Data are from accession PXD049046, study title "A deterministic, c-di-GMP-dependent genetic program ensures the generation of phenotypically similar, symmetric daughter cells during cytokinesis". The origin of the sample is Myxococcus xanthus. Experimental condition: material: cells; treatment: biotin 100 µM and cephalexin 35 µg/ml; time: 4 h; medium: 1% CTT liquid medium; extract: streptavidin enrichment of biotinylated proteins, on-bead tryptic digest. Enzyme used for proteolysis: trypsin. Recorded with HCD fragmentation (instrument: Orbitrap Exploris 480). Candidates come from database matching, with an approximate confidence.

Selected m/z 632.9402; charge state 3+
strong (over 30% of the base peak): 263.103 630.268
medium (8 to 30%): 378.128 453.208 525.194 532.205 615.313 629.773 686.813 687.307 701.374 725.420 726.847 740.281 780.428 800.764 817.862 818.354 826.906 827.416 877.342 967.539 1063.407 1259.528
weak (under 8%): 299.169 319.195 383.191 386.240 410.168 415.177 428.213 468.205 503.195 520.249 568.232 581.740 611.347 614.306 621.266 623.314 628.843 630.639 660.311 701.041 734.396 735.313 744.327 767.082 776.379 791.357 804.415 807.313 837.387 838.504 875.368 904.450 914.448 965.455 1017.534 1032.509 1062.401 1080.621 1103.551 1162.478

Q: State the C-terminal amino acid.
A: Arginine (R)

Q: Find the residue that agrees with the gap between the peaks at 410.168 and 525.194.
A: The residue matching the gap of 115.026 is aspartate (D), residue mass 115.027.

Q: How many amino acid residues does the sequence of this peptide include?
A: A total of 16 residues.

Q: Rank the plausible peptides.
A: {"FDFDIPVGEHGDN[Deamidated]YDR": "99%"}

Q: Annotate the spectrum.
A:
453.208,y3
568.232,y4
740.281,y6
877.342,y7
1063.407,y9
532.205,y9++
1162.478,y10
581.740,y10++
1259.528,y11
630.268,y11++
686.813,y12++
744.327,y13++
817.862,y14++
875.368,y15++
263.103,b2
410.168,b3
525.194,b4
621.266,y11-H2O++
735.313,y13-H2O++
378.128,DFD internal
383.191,PVGE internal
520.249,PVGEH internal

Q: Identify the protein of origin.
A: NADH-quinone oxidoreductase subunit D (nuoD, Q1D8S7), residues 266 to 281.

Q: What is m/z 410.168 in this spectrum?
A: Ion b3 is the peak at m/z 410.168: the first 3 residues (FDF), charge 1+.

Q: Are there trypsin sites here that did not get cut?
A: None present.